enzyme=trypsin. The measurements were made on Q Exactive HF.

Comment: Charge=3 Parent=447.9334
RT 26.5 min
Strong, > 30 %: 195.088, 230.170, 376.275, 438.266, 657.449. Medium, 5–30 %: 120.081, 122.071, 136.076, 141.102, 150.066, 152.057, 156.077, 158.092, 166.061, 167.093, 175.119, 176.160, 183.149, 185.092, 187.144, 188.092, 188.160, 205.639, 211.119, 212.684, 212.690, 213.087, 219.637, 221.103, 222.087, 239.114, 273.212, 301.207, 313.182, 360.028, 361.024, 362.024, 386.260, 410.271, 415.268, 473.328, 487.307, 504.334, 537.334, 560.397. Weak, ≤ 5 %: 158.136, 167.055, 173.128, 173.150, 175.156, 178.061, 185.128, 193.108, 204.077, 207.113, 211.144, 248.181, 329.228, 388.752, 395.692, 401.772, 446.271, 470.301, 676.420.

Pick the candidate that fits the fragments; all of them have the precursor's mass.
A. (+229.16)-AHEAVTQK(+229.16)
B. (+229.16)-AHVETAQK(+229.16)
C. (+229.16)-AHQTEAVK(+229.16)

Answer: B, (+229.16)-AHVETAQK(+229.16). Compare the matched b and y ions: 5 for A, 7 for B and 4 for C.

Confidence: 99%
What each peak is:
- y1, 376.275
- y2, 504.334
- y4, 676.420
- b1, 301.207
- b2, 438.266
- b2(2+), 219.637
- b3, 537.334
- y2-NH3, 487.307
- a1, 273.212
- a2, 410.271
- intact tag, 230.170